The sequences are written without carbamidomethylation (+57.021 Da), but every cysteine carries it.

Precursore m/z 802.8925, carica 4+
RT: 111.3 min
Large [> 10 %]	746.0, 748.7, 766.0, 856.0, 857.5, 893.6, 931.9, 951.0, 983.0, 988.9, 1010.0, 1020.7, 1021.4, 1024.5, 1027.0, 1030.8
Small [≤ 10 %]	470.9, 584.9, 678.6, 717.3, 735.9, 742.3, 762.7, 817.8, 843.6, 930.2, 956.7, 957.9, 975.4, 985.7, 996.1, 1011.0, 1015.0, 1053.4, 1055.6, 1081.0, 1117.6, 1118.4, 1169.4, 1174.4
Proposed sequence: MNNGDIDLTSDRYSMVGGNLVINNPDKQK
Confidence: 90%
Molecular formula: C133H218N40O48S2; Mass error: +3.7 ppm; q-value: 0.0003; Neutral mass: 3207.541 Da
Ions assigned: {"678.6": "y18^3+", "742.3": "b7-18", "746.0": "y20^3+", "748.7": "y14^2+ or b13^2+", "843.6": "y7", "857.5": "b15^2+ or y16^2+", "893.6": "y24^3+", "930.2": "y17-18^2+", "931.9": "y25^3+", "956.7": "y8", "988.9": "y27^3+", "1021.4": "b19^2+", "1027.0": "y28^3+", "1055.6": "y9"}

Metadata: The origin of the sample is Bos taurus. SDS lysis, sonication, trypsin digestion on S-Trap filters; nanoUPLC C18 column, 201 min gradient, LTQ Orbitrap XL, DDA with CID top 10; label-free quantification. Sample conditions: material: brain cortex; health: healthy; treatment: adult (7-12 years). Enzyme used for proteolysis: trypsin. Note that fragmentation was by CID. Fragment masses are of low resolution, good to about 0.5 m/z.